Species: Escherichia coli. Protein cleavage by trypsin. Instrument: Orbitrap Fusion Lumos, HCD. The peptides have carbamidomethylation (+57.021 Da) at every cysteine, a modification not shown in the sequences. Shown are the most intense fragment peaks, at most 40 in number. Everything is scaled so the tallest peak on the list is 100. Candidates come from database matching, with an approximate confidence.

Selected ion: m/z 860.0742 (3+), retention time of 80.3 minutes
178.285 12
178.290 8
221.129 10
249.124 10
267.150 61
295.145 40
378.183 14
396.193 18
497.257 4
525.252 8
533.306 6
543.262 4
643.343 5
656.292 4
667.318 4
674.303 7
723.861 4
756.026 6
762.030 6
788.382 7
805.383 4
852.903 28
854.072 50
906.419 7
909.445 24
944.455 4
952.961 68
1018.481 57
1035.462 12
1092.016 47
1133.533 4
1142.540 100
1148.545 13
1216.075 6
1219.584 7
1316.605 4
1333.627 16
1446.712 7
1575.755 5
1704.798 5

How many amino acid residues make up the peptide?
It contains 22 residues.

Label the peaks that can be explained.
533.306 is y5; 906.419 is y8 +EED; 1035.462 is y9 +E; 1148.545 is y10 +L; 1219.584 is y11 +A; 1333.627 is y12 +N; 667.318 is y12++; 1446.712 is y13 +I; 723.861 is y13++; 1575.755 is y14 +E; 788.382 is y14++; 1704.798 is y15 +E; 852.903 is y15++; 909.445 is y16++ +I; 952.961 is y17++ +S; 1018.481 is y18++ +M; 1092.016 is y19++ +F; 1142.540 is y20++ +T; 762.030 is y20+++; 1216.075 is y21++ +F; 295.145 is b2 +FF; 396.193 is b3 +T; 543.262 is b4 +F; 674.303 is b5 +M; 1316.605 is y12-NH3; 944.455 is y17-NH3++; 1133.533 is y20-H2O++; 378.183 is b3-H2O; 525.252 is b4-H2O; 656.292 is b5-H2O; 267.150 is a2; 854.072 is precursor-H2O+++; 221.129 is internal FT-CO; 249.124 is internal FT

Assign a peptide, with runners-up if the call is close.
FFTFMSIEEINALEEEDKNSGK 99%